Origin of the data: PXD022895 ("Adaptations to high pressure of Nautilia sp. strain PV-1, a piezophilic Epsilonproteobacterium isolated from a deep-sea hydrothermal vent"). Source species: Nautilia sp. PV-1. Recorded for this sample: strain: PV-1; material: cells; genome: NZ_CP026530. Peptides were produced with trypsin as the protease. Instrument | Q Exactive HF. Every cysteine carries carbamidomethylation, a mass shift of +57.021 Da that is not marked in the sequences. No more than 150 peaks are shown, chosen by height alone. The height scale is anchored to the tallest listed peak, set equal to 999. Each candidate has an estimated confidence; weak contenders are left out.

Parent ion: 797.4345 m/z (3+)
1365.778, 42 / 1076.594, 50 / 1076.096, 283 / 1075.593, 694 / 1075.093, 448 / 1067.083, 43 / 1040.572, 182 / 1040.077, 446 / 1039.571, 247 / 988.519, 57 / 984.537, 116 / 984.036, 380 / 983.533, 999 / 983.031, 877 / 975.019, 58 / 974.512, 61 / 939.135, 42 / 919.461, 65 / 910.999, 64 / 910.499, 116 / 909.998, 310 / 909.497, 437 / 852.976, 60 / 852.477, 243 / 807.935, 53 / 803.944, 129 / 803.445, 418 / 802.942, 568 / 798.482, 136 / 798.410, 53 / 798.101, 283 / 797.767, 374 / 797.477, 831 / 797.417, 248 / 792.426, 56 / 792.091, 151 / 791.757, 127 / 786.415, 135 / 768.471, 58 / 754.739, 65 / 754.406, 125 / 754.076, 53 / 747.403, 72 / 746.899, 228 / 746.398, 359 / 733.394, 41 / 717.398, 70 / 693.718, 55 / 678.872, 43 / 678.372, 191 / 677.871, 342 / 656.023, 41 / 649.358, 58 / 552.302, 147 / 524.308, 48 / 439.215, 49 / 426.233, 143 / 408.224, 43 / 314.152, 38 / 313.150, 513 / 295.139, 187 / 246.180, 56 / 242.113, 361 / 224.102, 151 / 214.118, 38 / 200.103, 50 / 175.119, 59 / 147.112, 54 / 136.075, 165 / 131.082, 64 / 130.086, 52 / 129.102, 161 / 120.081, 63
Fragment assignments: 175.119 y1 +R | 768.471 y8 | 649.358 y12++ | 677.871 y13++ +G | 746.398 y14++ +H | 802.942 y15++ +L | 852.477 y16++ +V | 909.497 y17++ +N | 983.031 y18++ +F | 1039.571 y19++ +I | 1075.093 y20++ +A | 242.113 b2 +(+42.01)-AQ | 313.150 b3 +A | 426.233 b4 +I | 786.415 b7 +FNV | 974.512 y18-NH3++ | 224.102 b2-H2O | 295.139 b3-H2O | 408.224 b4-H2O | 214.118 a2 | 791.757 precursor-NH3+++ | 200.103 int(QA) | 120.081 immonium F | 314.152 b3 isotope | 678.372 y13++ isotope | 678.872 y13++ 2nd isotope | 746.899 y14++ isotope | 747.403 y14++ 2nd isotope | 792.091 precursor-NH3+++ isotope | 792.426 precursor-NH3+++ 2nd isotope | 803.445 y15++ isotope | 803.944 y15++ 2nd isotope | 852.976 y16++ isotope | 909.998 y17++ isotope | 910.499 y17++ 2nd isotope | 910.999 y17++ 3rd isotope | 975.019 y18-NH3++ isotope | 983.533 y18++ isotope | 984.036 y18++ 2nd isotope | 984.537 y18++ 3rd isotope | 1040.077 y19++ isotope | 1040.572 y19++ 2nd isotope | 1075.593 y20++ isotope | 1076.096 y20++ 2nd isotope | 1076.594 y20++ 3rd isotope
Suggested sequence: (+42.01)-AQAIFNVLHGCVNRPGGVLLGR
Estimated confidence: favoured, 75%
Competing matches: something else (outside chance, 25%)
Neutral mass: 2389.282 Da